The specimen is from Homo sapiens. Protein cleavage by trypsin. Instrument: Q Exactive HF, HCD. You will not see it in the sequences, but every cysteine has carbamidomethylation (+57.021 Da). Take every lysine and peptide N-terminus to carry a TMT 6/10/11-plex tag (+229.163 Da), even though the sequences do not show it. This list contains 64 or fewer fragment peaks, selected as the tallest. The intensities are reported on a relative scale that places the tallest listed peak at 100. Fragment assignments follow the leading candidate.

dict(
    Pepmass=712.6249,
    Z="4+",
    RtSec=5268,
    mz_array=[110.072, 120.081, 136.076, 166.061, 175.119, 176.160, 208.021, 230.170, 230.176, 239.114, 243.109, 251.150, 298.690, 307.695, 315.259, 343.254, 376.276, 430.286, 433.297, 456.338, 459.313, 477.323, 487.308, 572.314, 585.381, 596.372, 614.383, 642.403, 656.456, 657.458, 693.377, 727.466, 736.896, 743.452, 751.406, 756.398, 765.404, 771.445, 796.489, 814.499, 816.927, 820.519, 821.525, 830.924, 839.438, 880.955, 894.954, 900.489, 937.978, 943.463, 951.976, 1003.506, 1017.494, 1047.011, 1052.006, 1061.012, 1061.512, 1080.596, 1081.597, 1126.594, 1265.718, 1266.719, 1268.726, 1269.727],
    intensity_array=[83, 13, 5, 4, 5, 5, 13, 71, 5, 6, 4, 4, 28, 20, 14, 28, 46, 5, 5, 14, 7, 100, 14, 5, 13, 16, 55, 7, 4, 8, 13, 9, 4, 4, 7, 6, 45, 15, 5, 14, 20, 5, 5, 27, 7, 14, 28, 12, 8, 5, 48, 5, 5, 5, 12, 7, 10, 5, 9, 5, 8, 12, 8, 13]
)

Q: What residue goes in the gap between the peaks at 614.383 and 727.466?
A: Subtraction gives 113.083, which matches the residue mass of leucine or isoleucine (L/I) (113.084).

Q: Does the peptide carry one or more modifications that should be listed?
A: Modifications to report: none.

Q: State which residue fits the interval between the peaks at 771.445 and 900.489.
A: The difference is 129.044, which corresponds to glutamate (E), residue mass 129.043.

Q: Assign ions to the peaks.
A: 110.07 = H immonium | 230.17 = cleaved tag | 239.11 = internal HT | 243.11 = internal QN | 251.15 = internal IH | 298.69 = y3-H2O^2+ | 307.70 = y3^2+ | 315.26 = a1 | 343.25 = b1 | 376.28 = y1 | 456.34 = b2 | 459.31 = y2-H2O | 477.32 = y2 | 572.31 = b8^2+ | 585.38 = b3 | 596.37 = y3-H2O | 614.38 = y3 | 642.40 = b4 | 693.38 = b10^2+ | 727.47 = y4 | 736.90 = b11^2+ | 743.45 = a5 | 756.40 = b12-H2O^2+ | 765.40 = b12^2+ | 771.45 = b5 | 796.49 = y5-H2O | 814.50 = y5 | 830.92 = b13^2+ | 894.95 = b14^2+ | 900.49 = b6 | 943.46 = b15-NH3^2+ | 951.98 = b15^2+ | 1017.49 = b16^2+ | 1052.01 = b17-H2O^2+ | 1061.01 = b17^2+ | 1061.51 = b17^2+ isotope | 1126.59 = b8-NH3

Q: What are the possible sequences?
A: LLEGEESRLESGMQNMSIHTK
ID confidence: 0.99

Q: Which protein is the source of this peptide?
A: Keratin, type II cytoskeletal 8 (KRT8, P05787), residues 394 to 414.

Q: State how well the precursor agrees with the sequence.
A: Calc. m/z 712.6241, error +1.2 ppm.